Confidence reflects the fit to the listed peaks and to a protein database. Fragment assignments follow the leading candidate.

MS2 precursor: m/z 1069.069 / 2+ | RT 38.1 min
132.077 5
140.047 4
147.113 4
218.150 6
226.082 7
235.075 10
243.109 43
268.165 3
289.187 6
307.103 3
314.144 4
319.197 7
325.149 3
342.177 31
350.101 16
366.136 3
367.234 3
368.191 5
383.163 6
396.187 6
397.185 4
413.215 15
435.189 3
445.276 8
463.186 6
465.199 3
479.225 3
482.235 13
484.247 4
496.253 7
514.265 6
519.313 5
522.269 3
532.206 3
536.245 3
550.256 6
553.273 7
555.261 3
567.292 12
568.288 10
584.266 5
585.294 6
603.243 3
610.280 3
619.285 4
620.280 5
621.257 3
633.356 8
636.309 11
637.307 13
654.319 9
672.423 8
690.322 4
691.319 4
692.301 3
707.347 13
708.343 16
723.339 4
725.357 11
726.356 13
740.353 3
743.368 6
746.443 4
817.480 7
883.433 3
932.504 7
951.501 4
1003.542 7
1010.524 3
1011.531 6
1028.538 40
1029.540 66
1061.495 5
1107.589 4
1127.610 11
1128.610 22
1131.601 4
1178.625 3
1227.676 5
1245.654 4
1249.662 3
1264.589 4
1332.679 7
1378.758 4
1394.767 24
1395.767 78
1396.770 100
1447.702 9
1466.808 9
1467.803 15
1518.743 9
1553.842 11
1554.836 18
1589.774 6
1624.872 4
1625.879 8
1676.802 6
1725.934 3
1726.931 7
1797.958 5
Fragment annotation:
147.11 → y1
218.15 → y2
289.19 → y3
445.28 → y5
1028.54 → y11
1127.61 → y12
1394.77 → y15
243.11 → b2
342.18 → b3
413.22 → b4
514.27 → b5
585.29 → b6
743.37 → b8
1010.52 → b11
226.08 → b2-NH3
325.15 → b3-NH3
396.19 → b4-NH3
496.25 → b5-H2O
567.29 → b6-H2O
654.32 → b7-H2O
725.36 → b8-H2O
1332.68 → b15-H2O
268.17 → internal-PAV
367.23 → internal-PAVV
584.27 → internal-PSGDNI
Proposed peptide: NQVATASAPAVVPSGDNIGVAAK
Estimated probability: 99%
Lower-ranked matches: none in contention
Elemental formula: C91H153N27O32 | Theoretical neutral mass: 2136.1175 Da | Explained intensity: 29% | Measured neutral mass: 2136.123 Da

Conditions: The digest was prepared with trypsin. For these spectra the fragmentation method was HCD.